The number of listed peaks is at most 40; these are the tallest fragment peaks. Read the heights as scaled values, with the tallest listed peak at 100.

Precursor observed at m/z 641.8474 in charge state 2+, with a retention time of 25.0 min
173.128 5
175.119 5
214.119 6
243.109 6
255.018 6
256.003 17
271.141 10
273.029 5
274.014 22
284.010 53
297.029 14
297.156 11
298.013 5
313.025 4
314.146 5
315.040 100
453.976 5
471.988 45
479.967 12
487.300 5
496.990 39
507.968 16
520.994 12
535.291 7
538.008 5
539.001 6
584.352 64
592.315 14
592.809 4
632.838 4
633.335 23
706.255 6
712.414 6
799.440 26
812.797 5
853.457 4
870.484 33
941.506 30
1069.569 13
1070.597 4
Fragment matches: 175.12 y(1) +R | 487.30 y(4) +PSK | 584.35 y(5) +P | 712.41 y(6) +Q | 799.44 y(7) +S | 870.48 y(8) +A | 941.51 y(9) +A | 1069.57 y(11) +GA | 535.29 y(11)²⁺ | 592.32 y(12)²⁺ +N | 214.12 b(2) +VN | 271.14 b(3) +G | 853.46 y(8)-NH3 | 632.84 precursor-H2O²⁺ | 633.34 precursor-NH3²⁺ | 243.11 internal NGA | 314.15 internal NGAA
Ranked matches:
1. VNGAAASQPPSKR (prob. 99%)
Mods: none | Bond coverage: 10 of 12 | Protein's organism: Homo sapiens | Residues whose order the peaks leave open: P10-K12

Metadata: Taxon: Homo sapiens. Fragmentation: HCD.